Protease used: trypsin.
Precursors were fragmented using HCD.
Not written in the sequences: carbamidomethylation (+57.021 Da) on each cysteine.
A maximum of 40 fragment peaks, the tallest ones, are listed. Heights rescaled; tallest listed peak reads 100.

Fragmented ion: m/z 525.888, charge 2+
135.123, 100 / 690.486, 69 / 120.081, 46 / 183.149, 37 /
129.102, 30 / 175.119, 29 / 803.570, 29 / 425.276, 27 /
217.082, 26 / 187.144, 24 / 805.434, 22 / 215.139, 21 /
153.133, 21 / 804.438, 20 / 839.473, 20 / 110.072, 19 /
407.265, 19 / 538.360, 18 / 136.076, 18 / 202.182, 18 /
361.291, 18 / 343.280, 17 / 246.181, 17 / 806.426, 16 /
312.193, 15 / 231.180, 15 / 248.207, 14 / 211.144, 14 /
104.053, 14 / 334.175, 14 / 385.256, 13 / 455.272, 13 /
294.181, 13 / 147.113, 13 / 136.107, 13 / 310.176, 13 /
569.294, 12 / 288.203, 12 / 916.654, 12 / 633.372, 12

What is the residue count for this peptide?
Peptide length = 9 residues.

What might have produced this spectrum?
K[Label:13C(6)]LIPLTIIK[Label:13C(6)]
Certainty: secure

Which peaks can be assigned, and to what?
153.133 → y1
690.486 → y6
803.570 → y7
916.654 → y8
248.207 → b2
361.291 → b3
135.123 → y1-H2O
136.107 → y1-NH3
231.180 → b2-NH3
343.280 → b3-H2O
294.181 → internal-PLT-H2O
312.193 → internal-PLT
425.276 → internal-IPLT
538.360 → internal-PLTII